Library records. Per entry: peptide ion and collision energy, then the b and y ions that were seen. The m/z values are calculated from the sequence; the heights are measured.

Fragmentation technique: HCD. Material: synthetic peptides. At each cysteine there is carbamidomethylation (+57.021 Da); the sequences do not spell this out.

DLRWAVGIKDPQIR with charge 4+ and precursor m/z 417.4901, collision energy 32
926.54(1) = y8
756.44(16) = y6
741.40(1) = b6
642.34(40) = b5
628.34(23) = y5
571.30(11) = b4
548.83(1) = y10++
513.31(100) = y4
480.28(4) = y12+++
463.77(32) = y8++
456.26(3) = b8++
435.26(3) = y7++
416.26(3) = y3
385.22(13) = b3
378.72(24) = y6++
321.67(3) = b5++
288.20(6) = y2
257.16(4) = y4++
229.12(7) = b2
175.12(8) = y1

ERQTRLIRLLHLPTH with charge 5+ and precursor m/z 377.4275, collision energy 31
708.93(2) = b11++
640.40(19) = b10++
583.86(2) = b9++
527.32(4) = b8++
510.65(4) = b12+++
472.96(100) = b11+++
427.27(31) = b10+++
392.72(1) = b6++
389.58(14) = b9+++
354.18(51) = y3
351.88(21) = b8+++
286.15(1) = b2
258.13(3) = b4++
257.12(34) = y2
234.13(3) = y4++
177.59(13) = y3++
156.08(93) = y1

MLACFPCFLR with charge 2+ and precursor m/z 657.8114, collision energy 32
1183.58(7) = y9
1070.49(98) = y8
999.45(54) = y7
839.42(50) = y6
692.35(100) = y5
595.30(5) = y4
500.23(3) = y7++
476.20(2) = b4
435.27(3) = y3
420.22(3) = y6++
346.68(8) = y5++
316.17(22) = b3
288.20(7) = y2
245.13(46) = b2
175.12(13) = y1

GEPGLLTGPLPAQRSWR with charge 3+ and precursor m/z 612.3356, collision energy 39
1268.69(2) = y11
1167.64(3) = y10
1110.62(3) = y9
900.48(12) = y7
824.97(15) = y15++
803.43(2) = y6
776.44(54) = y14++
747.93(19) = y13++
691.39(64) = y12++
634.85(100) = y11++
604.33(3) = y4
584.32(60) = y10++
567.31(1) = b6
555.81(20) = y9++
507.29(1) = y8++
454.23(3) = b5
450.74(20) = y7++
448.23(7) = y3
361.20(4) = y2
341.15(3) = b4
284.12(1) = b3
187.07(8) = b2
175.12(31) = y1

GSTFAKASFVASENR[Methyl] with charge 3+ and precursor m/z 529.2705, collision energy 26
1067.55(2) = b11
996.51(10) = b10
994.50(3) = y9
923.46(3) = y8
897.45(36) = b9
836.43(2) = y7
750.38(8) = b8
721.38(8) = y13++
689.36(12) = y6
670.85(15) = y12++
663.35(3) = b7
597.32(9) = y11++
592.31(2) = b6
590.29(100) = y5
561.80(3) = y10++
519.25(65) = y4
498.76(2) = b10++
464.21(2) = b5
449.23(3) = b9++
432.22(15) = y3
345.18(4) = y6++
303.18(12) = y2
295.65(9) = y5++
260.13(5) = y4++
189.13(2) = y1
145.06(2) = b2

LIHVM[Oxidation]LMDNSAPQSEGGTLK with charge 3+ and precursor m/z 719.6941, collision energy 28
1241.60(12) = b11
1170.56(6) = b10
1083.53(6) = b9
1074.54(1) = y11
987.51(7) = y10
969.49(8) = b8
965.95(3) = y18++
916.47(100) = y9
854.46(8) = b7
819.42(9) = y8
723.42(8) = b6
691.36(19) = y7
610.34(5) = b5
604.33(4) = y6
585.79(21) = b10++
542.27(4) = b9++
494.26(5) = y10++
485.25(2) = b8++
475.29(6) = y5
463.30(3) = b4
458.74(87) = y9++
364.23(3) = b3
362.21(1) = b6++
147.11(3) = y1

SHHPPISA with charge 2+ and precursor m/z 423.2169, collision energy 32
756.38(5) = b7
669.35(8) = b6
556.26(9) = b5
484.28(21) = y5
459.21(30) = b4
387.22(6) = y4
362.16(100) = b3
335.18(10) = b6++
278.63(34) = b5++
225.10(42) = b2
177.09(69) = y2

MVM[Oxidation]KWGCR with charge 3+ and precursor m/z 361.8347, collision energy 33
853.38(2) = y6
706.35(44) = y5
578.25(100) = y4
476.73(2) = y7++
427.19(10) = y6++
392.17(64) = y3
353.68(11) = y5++
335.15(6) = y2
231.12(4) = b2
175.12(47) = y1

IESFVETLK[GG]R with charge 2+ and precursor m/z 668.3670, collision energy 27
1093.60(87) = y8
1006.57(24) = y7
859.50(77) = y6
760.43(100) = y5
631.39(49) = y4
611.82(16) = y9++
576.30(10) = b5
547.30(23) = y8++
530.34(20) = y3
417.26(26) = y2
330.17(25) = b3
243.13(47) = b2
175.12(19) = y1

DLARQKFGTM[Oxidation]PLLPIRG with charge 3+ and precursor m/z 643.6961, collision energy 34
1164.58(2) = b10
1070.60(1) = y10
1017.55(2) = b9
916.50(3) = b8
912.53(2) = y8
859.48(3) = b7
850.99(2) = y15++
765.50(100) = y7
744.41(3) = b13++
712.41(10) = b6
687.86(4) = b12++
668.45(16) = y6
631.32(2) = b11++
584.32(6) = b5
582.80(5) = b10++
555.36(35) = y5
509.28(2) = b9++
458.75(4) = b8++
456.77(4) = y8++
456.26(8) = b4
442.28(54) = y4
430.24(5) = b7++
383.25(19) = y7++
345.22(1) = y3
300.16(2) = b3
232.14(2) = y2
229.12(12) = b2
221.64(2) = y4++

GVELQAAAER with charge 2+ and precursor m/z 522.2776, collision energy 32
887.46(52) = y8
869.44(9) = b9
758.42(64) = y7
645.33(100) = y6
598.32(1) = b6
517.27(92) = y5
446.24(41) = y4
399.22(7) = b4
379.71(2) = y7++
375.20(22) = y3
323.17(4) = y6++
304.16(7) = y2
286.14(48) = b3
175.12(15) = y1
157.10(67) = b2